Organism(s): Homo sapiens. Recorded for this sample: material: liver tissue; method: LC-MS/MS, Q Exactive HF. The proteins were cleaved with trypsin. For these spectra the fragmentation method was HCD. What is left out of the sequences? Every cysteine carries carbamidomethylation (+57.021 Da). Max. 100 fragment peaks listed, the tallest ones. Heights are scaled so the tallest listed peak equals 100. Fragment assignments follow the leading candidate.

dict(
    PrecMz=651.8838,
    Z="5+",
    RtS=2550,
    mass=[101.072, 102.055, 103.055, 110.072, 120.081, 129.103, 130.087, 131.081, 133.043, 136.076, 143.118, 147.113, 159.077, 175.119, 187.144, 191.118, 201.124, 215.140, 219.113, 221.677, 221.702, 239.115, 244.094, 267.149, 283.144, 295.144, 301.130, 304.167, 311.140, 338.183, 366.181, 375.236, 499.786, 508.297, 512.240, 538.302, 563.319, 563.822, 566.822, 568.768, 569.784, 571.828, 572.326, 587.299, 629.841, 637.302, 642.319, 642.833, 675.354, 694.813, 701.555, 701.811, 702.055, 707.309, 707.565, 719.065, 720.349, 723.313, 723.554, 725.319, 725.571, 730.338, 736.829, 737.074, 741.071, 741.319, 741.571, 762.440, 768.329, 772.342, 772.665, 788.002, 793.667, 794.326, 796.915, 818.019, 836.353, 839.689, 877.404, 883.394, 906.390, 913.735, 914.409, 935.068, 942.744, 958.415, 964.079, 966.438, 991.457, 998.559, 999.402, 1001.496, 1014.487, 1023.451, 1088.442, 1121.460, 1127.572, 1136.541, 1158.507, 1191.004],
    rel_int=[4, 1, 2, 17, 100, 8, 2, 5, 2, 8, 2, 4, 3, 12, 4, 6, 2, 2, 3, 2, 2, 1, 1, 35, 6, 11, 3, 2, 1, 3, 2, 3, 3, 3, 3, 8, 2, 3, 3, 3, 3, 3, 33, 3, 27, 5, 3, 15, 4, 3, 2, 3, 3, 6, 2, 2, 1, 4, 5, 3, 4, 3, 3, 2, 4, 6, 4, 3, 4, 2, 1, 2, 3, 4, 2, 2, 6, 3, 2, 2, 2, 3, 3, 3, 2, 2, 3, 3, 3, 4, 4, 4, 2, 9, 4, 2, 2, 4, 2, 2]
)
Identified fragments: 175.12: y1 +R; 375.24: y3 +TV; 538.30: y4 +Y; 675.35: y5 +H; 338.18: y5^2+; 966.44: y7 +CM; 1023.45: y8 +G; 1136.54: y9 +L; 568.77: y9^2+; 637.30: y10^2+ +H; 694.81: y11^2+ +D; 768.33: y12^2+ +M[Oxidation]; 1121.46: y18^2+; 793.67: y19^3+ +H; 935.07: y23^3+; 964.08: y24^3+ +S; 295.14: b2 +FF; 366.18: b3 +A; 1014.49: b9; 267.15: a2; 131.08: int AS-28; 159.08: int AS; 191.12: int FA-28; 201.12: int SL; 219.11: int FA; 239.12: int HT; 301.13: int HY; 101.07: Q immonium; 102.06: E immonium; 110.07: H immonium; 120.08: F immonium; 133.04: C(cam) immonium; 136.08: Y immonium
Proposed sequence: FFASSSLHHTSECTQM[Oxidation]DHLGCMHYTVR
Confidence: 99%
Also possible: none
PTMs: oxidation on M16
Monoisotopic mass: 3254.3790 Da
Protein match: 2-aminomuconic semialdehyde dehydrogenase (ALDH8A1, Q9H2A2)
Position in protein: 116-142
Organism: Homo sapiens
Measured neutral mass: 3254.383 Da
Order not fixed by the main ion series: S5-H8, T10-Q15, C21-M22, T25-V26